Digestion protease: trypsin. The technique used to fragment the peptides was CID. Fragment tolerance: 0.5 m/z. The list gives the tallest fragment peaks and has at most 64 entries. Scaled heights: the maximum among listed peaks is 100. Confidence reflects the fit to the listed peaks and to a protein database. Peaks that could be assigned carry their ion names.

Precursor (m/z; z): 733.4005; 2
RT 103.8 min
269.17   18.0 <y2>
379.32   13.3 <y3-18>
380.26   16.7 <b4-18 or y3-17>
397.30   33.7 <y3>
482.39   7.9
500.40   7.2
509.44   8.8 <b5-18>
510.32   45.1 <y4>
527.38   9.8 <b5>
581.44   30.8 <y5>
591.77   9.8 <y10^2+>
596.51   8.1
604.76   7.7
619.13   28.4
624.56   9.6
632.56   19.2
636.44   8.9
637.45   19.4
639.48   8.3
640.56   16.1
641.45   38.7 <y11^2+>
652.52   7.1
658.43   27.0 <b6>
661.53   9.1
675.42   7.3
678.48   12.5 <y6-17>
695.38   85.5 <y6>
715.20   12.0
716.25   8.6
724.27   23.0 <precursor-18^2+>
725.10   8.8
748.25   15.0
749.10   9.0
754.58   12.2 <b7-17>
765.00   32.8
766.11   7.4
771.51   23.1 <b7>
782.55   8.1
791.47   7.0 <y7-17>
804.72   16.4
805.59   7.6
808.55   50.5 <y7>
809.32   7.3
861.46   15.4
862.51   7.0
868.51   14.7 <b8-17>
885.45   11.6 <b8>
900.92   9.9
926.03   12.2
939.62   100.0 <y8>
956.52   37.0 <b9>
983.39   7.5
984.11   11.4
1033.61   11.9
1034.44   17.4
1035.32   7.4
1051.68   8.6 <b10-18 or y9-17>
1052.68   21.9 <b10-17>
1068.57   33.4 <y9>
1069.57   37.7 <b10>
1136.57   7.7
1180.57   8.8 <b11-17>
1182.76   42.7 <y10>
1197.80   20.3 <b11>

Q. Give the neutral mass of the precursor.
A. It is 1464.786 Da, since (m/z − 1.00728) × 2 gives that value.

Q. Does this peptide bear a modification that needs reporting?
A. Affirmative: a heavy SILAC label on K13.

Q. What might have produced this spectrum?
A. LAVNEMLNAIQNK[Label:13C(6)15N(2)] (very high)

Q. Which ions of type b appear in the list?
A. b5, b6, b7, b8, b9, b10 and b11.